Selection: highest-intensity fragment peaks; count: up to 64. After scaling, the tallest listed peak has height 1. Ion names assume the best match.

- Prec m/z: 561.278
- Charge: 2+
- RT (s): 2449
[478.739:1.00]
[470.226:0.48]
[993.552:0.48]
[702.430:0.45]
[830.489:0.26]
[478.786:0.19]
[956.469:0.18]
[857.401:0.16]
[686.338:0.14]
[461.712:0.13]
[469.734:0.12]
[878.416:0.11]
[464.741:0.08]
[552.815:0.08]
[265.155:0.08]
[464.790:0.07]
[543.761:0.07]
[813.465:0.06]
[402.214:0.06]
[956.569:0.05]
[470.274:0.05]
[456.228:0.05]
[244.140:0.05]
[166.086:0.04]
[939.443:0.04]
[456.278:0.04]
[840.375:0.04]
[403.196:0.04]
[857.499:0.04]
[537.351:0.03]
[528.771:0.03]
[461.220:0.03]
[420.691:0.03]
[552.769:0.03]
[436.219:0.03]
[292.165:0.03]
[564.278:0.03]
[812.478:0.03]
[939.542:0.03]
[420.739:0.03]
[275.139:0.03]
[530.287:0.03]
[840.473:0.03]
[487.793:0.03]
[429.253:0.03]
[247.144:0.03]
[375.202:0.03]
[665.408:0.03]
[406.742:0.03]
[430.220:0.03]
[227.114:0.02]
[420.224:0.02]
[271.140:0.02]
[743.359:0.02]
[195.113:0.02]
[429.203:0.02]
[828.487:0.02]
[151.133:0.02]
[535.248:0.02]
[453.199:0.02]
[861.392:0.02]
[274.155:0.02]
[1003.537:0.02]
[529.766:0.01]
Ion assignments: 166.086 -> y(1), 265.155 -> y(2), 436.219 -> y(4), 564.278 -> y(5), 878.416 -> y(7), 244.140 -> b(2), 430.220 -> b(3), 686.338 -> b(5), 743.359 -> b(6), 857.401 -> b(7), 429.203 -> b(7)(2+), 956.469 -> b(8), 478.739 -> b(8)(2+), 247.144 -> y(2)-H2O, 861.392 -> y(7)-NH3, 227.114 -> b(2)-NH3, 840.375 -> b(7)-NH3, 420.691 -> b(7)-NH3(2+), 939.443 -> b(8)-NH3, 469.734 -> b(8)-H2O(2+), 470.226 -> b(8)-NH3(2+), 552.769 -> precursor-NH3(2+), 271.140 -> int. GNV
Suggested sequence: SRWQQGNVF
Probability correct: 0.99
Modifications: none | Chemical formula: C50H72N16O14 | Theoretical neutral mass: 1120.5414 Da | Bonds covered: 7 of 8 | Precursor neutral mass: 1120.541 Da | Order not fixed by the main ion series: S1-R2
Likely co-fragmented peptide: KYQPRIAVF [z=2] - 292.165 -> b(2), 420.224 -> b(3), 702.430 -> y(6), 830.489 -> y(7), 857.499 -> b(7), 956.569 -> b(8), 993.552 -> y(8)

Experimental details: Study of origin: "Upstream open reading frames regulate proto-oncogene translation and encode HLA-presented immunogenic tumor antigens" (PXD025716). Organism: Homo sapiens. Recorded for this sample: material: CD34-enriched hematopoietic progenitor cells from mobilized blood; clinical group: benign (no hematological malignancy); extract: HLA class I peptides (W6/32 immunoaffinity); method: nano-LC-MS/MS, Orbitrap Fusion Lumos, CID, positive. These are peptides measured without any protease digest. The experiment used CID for fragmentation.